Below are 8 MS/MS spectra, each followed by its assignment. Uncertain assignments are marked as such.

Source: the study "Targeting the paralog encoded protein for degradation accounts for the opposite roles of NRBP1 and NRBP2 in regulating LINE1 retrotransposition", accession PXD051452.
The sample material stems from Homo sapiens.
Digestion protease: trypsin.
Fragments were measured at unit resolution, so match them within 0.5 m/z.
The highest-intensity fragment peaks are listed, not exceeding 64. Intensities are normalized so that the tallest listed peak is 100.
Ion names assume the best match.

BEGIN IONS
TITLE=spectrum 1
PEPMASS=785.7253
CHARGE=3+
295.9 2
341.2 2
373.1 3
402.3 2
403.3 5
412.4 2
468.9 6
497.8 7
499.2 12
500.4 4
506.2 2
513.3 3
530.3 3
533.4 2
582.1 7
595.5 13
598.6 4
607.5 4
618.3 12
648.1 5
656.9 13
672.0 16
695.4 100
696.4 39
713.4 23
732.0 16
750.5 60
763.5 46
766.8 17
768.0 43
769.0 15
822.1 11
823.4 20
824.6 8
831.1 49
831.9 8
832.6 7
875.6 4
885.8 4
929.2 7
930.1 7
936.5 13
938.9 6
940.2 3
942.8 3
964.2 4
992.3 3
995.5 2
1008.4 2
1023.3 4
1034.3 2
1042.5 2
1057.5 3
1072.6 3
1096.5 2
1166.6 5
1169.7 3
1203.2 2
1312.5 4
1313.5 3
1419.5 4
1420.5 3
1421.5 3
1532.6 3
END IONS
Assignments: nothing assigned
Plausible peptides: unknown

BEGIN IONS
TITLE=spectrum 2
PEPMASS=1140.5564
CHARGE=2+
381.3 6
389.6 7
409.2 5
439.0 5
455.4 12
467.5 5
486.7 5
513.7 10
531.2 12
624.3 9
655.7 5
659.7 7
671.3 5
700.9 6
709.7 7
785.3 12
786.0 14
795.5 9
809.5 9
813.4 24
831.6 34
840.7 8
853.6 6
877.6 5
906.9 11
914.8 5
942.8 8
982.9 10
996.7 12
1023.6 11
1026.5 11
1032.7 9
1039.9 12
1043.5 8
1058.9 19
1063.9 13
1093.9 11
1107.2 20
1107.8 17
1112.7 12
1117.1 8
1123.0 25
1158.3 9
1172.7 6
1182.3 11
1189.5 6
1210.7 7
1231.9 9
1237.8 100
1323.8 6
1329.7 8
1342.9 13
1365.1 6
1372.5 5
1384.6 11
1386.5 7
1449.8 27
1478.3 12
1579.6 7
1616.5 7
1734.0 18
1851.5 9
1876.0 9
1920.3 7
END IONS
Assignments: nothing assigned
Plausible peptides: unknown

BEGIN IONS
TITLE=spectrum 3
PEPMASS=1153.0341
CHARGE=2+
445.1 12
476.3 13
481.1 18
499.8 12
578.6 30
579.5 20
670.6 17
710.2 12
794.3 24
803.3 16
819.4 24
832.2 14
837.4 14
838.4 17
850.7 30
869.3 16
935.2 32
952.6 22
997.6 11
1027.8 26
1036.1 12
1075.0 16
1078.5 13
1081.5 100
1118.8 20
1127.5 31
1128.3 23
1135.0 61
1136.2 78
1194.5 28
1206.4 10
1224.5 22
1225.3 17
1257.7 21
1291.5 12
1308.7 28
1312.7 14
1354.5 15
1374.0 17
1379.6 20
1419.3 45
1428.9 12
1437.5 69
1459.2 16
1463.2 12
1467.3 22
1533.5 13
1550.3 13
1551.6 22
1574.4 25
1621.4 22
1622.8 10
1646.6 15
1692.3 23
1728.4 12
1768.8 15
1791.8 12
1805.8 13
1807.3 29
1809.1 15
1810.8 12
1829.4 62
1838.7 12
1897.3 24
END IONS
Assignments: y7 838.4 | y9 +EN 1081.5 | y10 +I 1194.5 | y11 +N 1308.7 | y12 +E 1437.5 | y19++ 1075.0 | b9 997.6 | b11 +NI 1224.5 | y11-NH3 1291.5 | b4-NH3 481.1 | b11-H2O 1206.4 | b16-H2O 1810.8 | b11 isotope 1225.3
Plausible peptides: {"(ac)-NNNIDAAIENIENM(ox)LTSENK": "80%"}

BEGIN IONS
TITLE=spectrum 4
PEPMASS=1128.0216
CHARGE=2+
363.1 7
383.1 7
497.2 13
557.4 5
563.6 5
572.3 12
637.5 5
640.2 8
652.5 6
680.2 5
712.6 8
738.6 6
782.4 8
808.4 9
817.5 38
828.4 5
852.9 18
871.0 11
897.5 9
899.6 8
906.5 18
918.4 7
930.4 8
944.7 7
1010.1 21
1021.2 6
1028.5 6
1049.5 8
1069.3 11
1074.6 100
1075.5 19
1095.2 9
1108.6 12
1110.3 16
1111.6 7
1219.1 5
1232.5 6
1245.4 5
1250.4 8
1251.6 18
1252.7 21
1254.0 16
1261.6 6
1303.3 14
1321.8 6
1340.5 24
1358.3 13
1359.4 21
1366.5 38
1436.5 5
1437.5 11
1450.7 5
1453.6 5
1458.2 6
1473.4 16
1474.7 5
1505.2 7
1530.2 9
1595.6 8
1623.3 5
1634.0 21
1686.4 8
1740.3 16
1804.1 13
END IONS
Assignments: nothing assigned
Plausible peptides: not identified

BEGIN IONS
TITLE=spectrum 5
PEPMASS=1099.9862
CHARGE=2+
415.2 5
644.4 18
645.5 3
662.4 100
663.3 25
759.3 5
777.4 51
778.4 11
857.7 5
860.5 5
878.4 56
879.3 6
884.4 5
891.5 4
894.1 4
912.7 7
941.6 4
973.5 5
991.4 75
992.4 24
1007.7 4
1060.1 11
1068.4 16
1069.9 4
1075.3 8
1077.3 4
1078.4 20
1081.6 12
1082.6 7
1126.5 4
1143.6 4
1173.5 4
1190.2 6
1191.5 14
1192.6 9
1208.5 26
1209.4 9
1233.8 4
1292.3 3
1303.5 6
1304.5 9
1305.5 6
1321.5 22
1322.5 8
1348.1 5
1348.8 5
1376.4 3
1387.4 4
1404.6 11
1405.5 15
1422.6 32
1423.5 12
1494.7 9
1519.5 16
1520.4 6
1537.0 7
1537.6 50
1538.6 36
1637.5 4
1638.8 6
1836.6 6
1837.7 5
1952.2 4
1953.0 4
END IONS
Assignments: y6 662.4 | y7 +D 777.4 | y8 +T 878.4 | y9 +L 991.4 | y13 1494.7 | y16++ +DEE(me) 941.6 | b10 1208.5 | b11 +L 1321.5 | b12 +T 1422.6 | b13 +D 1537.6 | b16 +PSD 1836.6 | y6-H2O 644.4 | y7-H2O 759.3 | y9-H2O 973.5 | b4-H2O 415.2 | b9-H2O 1077.3 | b9-NH3 1078.4 | b10-NH3 1191.5 | b11-H2O 1303.5 | b11-NH3 1304.5 | b12-H2O 1404.6 | b12-NH3 1405.5 | y6-H2O isotope 645.5 | y6 isotope 663.3 | y7 isotope 778.4 | y8 isotope 879.3 | y9 isotope 992.4 | b10-NH3 isotope 1192.6 | b10 isotope 1209.4 | b11-NH3 isotope 1305.5 | b11 isotope 1322.5 | b12 isotope 1423.5 | b13 isotope 1538.6 | b16 isotope 1837.7
Plausible peptides: {"GLFDEE(me)M(ox)NEILTDPSDDTK": "55%", "GLFDE(me)EM(ox)NEILTDPSDDTK": "25%"}

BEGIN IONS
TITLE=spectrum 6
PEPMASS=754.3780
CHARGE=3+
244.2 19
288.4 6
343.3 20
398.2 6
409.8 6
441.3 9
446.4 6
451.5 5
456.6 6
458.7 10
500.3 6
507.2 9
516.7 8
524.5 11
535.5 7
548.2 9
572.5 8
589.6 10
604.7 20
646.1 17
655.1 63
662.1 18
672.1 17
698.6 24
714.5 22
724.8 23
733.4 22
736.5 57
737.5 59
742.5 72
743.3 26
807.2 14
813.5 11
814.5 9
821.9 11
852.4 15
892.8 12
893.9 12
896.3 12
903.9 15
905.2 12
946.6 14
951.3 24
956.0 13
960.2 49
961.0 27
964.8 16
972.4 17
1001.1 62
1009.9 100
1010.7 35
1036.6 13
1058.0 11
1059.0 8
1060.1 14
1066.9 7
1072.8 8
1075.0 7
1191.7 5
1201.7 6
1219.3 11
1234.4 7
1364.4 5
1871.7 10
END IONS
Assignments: nothing assigned
Plausible peptides: unknown

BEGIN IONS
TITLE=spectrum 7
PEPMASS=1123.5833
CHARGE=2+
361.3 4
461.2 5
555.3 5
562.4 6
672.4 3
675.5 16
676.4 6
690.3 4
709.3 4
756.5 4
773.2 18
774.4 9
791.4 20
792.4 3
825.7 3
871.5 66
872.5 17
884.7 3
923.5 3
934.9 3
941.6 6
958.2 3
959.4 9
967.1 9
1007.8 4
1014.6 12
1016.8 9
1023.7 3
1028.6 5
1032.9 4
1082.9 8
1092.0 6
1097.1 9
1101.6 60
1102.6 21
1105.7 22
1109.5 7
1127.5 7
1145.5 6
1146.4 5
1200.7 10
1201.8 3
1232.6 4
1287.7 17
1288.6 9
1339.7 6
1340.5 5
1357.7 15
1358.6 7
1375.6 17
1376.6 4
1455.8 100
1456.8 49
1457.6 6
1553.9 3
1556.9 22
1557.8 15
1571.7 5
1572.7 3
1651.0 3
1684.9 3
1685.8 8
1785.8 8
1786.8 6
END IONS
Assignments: y3 +TIK 361.3 | y7 675.5 | y8 +V 774.4 | y9 +P 871.5 | y10 +E(me) 1014.6 | y11 +S 1101.6 | y12 +V 1200.7 | y13 +S 1287.7 | y15 +PA 1455.8 | y16 +T 1556.9 | y17 +Q 1684.9 | y18 +T 1785.8 | y19++ +M(ox) 967.1 | y20++ +V 1016.8 | b4 461.2 | b5 +T 562.4 | b6 +Q 690.3 | b7 +T 791.4 | b9 +PA 959.4 | b11 +SV 1145.5 | b12 +S 1232.6 | b13 +E(me) 1375.6 | b15 +PV 1571.7 | b17 +GG 1685.8 | b18 +T 1786.8 | y8-H2O 756.5 | b6-H2O 672.4 | b11-H2O 1127.5 | b13-H2O 1357.7 | y7 isotope 676.4 | b7 isotope 792.4 | y9 isotope 872.5 | y11 isotope 1102.6 | b11 isotope 1146.4 | y12 isotope 1201.8 | y13 isotope 1288.6 | b13 isotope 1376.6 | y15 isotope 1456.8 | y16 isotope 1557.8 | b15 isotope 1572.7
Plausible peptides: {"DVVM(ox)TQTPASVSE(me)PVGGTVTIK": "90%"}
Theoretical neutral mass: 2245.1512 Da; Order not shown by the fragments: D1-V2, P8-A9, T20-K22

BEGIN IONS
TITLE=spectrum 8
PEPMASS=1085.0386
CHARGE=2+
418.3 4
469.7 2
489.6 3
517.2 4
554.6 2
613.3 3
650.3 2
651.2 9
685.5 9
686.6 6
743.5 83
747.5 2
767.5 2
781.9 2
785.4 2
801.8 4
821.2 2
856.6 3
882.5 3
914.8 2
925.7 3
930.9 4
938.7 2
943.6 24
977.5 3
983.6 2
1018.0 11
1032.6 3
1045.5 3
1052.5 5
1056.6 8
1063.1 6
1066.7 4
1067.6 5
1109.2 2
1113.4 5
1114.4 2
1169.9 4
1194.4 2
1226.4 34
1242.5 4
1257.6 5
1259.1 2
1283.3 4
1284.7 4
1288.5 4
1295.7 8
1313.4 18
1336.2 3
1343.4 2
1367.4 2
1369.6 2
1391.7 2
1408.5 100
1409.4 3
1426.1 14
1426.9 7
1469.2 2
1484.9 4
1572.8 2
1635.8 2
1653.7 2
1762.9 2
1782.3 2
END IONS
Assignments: y4 418.3 | y5 +V 517.2 | y7 +PE 743.5 | y8 +I 856.6 | y9 +S 943.6 | y10 +L 1056.6 | b9 1113.4 | b10 +L 1226.4 | b11 +S 1313.4 | b6-H2O 651.2 | b11-H2O 1295.7 | b12-H2O 1408.5 | b9 isotope 1114.4 | b12-H2O isotope 1409.4
Plausible peptides: {"(+26)-LAEVTEEEWLSIPEVGDAR": "40%"}